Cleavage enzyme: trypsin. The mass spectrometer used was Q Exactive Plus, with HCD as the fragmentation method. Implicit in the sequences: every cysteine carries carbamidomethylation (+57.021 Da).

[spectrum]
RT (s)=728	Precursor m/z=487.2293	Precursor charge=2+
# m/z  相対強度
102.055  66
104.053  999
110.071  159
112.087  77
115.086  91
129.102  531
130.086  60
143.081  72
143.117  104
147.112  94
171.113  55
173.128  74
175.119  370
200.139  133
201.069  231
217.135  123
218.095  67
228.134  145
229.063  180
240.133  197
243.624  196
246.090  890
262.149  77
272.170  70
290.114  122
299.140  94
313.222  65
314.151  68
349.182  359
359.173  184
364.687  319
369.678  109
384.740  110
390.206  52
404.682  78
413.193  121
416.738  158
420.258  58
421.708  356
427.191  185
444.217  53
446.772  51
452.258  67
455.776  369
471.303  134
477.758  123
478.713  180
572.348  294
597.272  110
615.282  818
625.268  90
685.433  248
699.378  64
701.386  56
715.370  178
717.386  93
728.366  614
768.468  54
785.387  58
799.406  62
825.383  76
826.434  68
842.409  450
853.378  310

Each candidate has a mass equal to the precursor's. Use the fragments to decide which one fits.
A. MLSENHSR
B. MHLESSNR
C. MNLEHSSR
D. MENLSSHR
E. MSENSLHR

Candidate C.

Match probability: 99%
What each peak is:
| m/z | ion |
|---|---|
| 102.055 | imm E |
| 104.053 | imm M |
| 110.071 | imm H |
| 112.087 | imm R-NH3 |
| 175.119 | y1 |
| 200.139 | int(NL-CO) |
| 218.095 | a2 |
| 228.134 | int(NL) |
| 229.063 | b2-NH3 |
| 243.624 | y4 2+ |
| 246.090 | b2 |
| 262.149 | y2 |
| 299.140 | y5-H2O 2+ |
| 349.182 | y3 |
| 359.173 | b3 |
| 364.687 | y6 2+ |
| 413.193 | y7-NH3 2+ |
| 421.708 | y7 2+ |
| 478.713 | precursor-NH3 2+ |
| 597.272 | y5-H2O |
| 615.282 | y5 |
| 625.268 | b5 |
| 728.366 | y6 |
| 825.383 | y7-NH3 |
| 842.409 | y7 |